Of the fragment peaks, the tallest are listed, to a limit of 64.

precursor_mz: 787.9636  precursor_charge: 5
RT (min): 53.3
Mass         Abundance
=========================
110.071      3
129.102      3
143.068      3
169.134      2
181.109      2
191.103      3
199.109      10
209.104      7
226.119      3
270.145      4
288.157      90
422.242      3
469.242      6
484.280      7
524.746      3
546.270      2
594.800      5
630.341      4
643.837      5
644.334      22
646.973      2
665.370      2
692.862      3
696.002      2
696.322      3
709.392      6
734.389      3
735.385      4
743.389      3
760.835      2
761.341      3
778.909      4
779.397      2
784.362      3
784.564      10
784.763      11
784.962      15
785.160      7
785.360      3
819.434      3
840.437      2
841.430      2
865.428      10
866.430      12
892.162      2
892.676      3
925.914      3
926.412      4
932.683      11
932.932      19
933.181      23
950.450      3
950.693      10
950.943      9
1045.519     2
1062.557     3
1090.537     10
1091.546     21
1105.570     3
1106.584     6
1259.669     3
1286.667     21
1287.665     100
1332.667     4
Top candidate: HAYLIRPSQFHGEQC(cam)NFSDKEVEDC(cam)VSNRPC(cam)R
Probability: 0.60
Precursor neutral mass: 3934.782 Da
Assigned peaks:
110.071: immonium H
181.109: a2
209.104: b2
524.746: y8²⁺
646.973: b16³⁺
696.002: b17³⁺
696.322: y11²⁺
760.835: y12²⁺
761.341: y12²⁺ iso1
784.362: precursor-H2O⁵⁺
784.564: precursor-NH3⁵⁺
784.763: precursor-NH3⁵⁺ iso1
784.962: precursor-NH3⁵⁺ iso2
785.160: precursor-NH3⁵⁺ iso3
925.914: y15²⁺
926.412: y15²⁺ iso1
Probable co-eluting peptide: GGKPEPPAMPQPVPTA, charge 2, m/z 787.41; its peaks: y2 191.103, y3 288.157, b5 469.242, y5 484.280, y7 709.392, b8 734.389, y8 840.437, b9 865.428, b11 1090.537, y11 1105.570, b13 1286.667

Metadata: The digestion used trypsin. The spectra come from Orbitrap Fusion Lumos, and fragmentation was by HCD.